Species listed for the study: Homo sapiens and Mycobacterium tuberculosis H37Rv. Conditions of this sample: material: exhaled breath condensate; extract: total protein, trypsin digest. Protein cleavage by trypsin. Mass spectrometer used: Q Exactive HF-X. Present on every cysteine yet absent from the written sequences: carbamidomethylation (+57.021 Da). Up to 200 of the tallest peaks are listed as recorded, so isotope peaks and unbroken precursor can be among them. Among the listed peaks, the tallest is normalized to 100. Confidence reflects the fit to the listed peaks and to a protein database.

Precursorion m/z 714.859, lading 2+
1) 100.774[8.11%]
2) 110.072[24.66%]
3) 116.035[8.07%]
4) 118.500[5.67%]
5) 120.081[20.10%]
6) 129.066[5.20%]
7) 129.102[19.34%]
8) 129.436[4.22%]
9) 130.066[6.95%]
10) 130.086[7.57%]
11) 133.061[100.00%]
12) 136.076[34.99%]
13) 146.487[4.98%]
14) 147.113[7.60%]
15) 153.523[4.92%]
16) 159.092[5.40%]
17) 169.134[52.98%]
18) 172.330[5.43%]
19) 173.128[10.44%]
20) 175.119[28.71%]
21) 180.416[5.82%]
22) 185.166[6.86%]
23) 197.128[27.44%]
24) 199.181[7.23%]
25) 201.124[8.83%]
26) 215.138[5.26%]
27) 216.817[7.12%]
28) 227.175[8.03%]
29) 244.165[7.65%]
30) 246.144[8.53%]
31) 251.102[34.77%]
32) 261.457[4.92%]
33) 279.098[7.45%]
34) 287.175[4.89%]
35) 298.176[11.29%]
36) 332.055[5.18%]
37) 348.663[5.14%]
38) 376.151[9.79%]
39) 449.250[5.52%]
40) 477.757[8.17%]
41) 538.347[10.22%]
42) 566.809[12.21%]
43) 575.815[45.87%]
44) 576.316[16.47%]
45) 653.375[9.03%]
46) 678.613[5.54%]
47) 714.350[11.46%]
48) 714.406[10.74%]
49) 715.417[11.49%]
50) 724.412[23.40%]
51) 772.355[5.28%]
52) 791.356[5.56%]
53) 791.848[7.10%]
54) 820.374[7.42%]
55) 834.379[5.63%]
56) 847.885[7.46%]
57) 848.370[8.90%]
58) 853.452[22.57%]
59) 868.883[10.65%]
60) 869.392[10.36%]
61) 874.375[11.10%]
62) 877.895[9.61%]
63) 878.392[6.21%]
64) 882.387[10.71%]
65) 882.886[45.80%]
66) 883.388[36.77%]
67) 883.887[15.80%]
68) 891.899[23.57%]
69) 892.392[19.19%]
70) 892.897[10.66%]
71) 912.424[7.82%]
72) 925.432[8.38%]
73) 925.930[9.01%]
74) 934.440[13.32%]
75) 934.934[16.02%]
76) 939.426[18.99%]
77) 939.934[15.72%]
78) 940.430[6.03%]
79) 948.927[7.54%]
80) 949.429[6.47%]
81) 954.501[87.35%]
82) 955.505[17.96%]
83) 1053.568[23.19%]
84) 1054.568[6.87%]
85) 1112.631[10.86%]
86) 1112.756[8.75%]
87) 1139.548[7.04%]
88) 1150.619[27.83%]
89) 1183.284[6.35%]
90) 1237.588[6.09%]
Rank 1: DYPVTEADILHR (0.99)
Modifications: none
Chemical formula: C63H97N17O21
Theoretical neutral mass: 1427.7045 Da
Explained intensity: 36%
Backbone bonds with an ion: 8 of 11
Protein match: Probable acyl-CoA dehydrogenase FadE4 (fadE4, P96414)
Protein's organism: Mycobacterium tuberculosis
Order not shown by the fragments: D1-Y2, I9-H11
Ion assignments:
110.072 imm. H
136.076 imm. Y
175.119 y1
251.102 a2
279.098 b2
298.176 int PVT
376.151 b3
477.757 y8^2+
538.347 y4
566.809 y10-18^2+
575.815 y10^2+
576.316 y10^2+ isotope
653.375 y5
724.412 y6
853.452 y7
954.501 y8
955.505 y8 isotope
1053.568 y9
1054.568 y9 isotope
1150.619 y10